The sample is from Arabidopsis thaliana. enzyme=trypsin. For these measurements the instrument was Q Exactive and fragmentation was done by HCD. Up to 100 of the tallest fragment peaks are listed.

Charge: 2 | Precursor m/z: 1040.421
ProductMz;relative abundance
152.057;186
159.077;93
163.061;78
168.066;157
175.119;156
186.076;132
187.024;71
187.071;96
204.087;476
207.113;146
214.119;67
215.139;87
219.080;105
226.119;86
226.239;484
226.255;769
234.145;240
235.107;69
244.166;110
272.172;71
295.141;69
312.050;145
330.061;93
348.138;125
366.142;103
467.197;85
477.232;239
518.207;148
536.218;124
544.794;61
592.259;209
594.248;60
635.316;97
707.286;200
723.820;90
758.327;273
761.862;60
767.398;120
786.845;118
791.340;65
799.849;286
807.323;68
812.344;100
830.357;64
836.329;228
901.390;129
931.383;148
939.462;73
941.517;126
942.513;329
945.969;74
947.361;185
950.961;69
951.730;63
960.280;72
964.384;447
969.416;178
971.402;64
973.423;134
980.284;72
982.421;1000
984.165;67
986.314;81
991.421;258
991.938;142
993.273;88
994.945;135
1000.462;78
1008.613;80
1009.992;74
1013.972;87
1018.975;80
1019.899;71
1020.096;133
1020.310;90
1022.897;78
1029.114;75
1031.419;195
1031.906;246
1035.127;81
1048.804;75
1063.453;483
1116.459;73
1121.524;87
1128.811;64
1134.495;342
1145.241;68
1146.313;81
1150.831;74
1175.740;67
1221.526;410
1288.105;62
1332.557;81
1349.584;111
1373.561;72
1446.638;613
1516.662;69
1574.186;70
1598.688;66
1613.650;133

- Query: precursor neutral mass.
  By the relation M = (m/z − 1.00728) × 2, M is 2078.827 Da.

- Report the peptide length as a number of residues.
  It has 19 residues.

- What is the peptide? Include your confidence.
  MSFTS[+79.9663]PQSAVQEDDGGESK
Match probability: 90%

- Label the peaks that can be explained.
  219.080: b2
234.145: y2
348.138: b3-18
467.197: b4
477.232: y5
536.218: b5-98
592.259: y6
707.286: y7
723.820: y14^2+
758.327: y15-98^2+
807.323: y15^2+
836.329: y8
931.383: y17^2+
947.361: y9-17
964.384: y9
991.421: p-98^2+
1031.419: p-18^2+
1031.906: p-17^2+
1063.453: y10
1134.495: y11
1221.526: y12
1332.557: y13-17
1349.584: y13
1446.638: y14
1613.650: y15

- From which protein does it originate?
  FIP1[V]-like protein (FIPS5, F4KDH9), residues 593 to 611 (not unique: other genes encoding it, 4).

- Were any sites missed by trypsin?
  The peptide contains none.